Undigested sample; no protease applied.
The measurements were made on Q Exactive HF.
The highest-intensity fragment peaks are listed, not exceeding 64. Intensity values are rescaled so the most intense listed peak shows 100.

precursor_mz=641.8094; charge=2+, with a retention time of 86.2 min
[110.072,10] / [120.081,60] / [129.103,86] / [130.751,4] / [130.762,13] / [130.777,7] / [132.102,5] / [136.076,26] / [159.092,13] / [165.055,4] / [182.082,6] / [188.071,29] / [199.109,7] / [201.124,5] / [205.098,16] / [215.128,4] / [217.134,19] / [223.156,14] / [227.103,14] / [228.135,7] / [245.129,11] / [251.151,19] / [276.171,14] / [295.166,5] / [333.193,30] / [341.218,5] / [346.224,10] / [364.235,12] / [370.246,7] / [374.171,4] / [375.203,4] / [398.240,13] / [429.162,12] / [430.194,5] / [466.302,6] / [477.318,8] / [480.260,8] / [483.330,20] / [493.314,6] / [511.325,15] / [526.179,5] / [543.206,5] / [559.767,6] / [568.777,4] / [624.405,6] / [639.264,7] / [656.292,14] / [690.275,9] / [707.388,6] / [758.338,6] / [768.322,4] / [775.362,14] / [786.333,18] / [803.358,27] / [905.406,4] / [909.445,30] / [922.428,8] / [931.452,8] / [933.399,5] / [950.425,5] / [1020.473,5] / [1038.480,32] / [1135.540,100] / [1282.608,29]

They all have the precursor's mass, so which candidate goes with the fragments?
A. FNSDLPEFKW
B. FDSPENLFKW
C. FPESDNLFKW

Selected: C, FPESDNLFKW. Ion matches (b and y): 6 for A, 8 for B and 12 for C.

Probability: 99%
Explained peaks: {"205.098": "y1 +W", "333.193": "y2 +K", "480.260": "y3 +F", "707.388": "y5 +NL", "909.445": "y7 +SD", "1038.480": "y8 +E", "1135.540": "y9 +P", "245.129": "b2 +FP", "374.171": "b3 +E", "690.275": "b6 +SDN", "803.358": "b7 +L", "950.425": "b8 +F", "1020.473": "y8-H2O", "559.767": "y9-NH3²⁺", "786.333": "b7-NH3", "933.399": "b8-NH3", "217.134": "a2", "775.362": "a7", "922.428": "a8", "1282.608": "precursor", "199.109": "int PE-CO", "227.103": "int PE", "228.135": "int NL", "276.171": "int FK", "375.203": "int NLF", "429.162": "int PESD", "430.194": "int SDNL", "543.206": "int PESDN", "656.292": "int PESDNL", "120.081": "Imm-F", "159.092": "Imm-W"}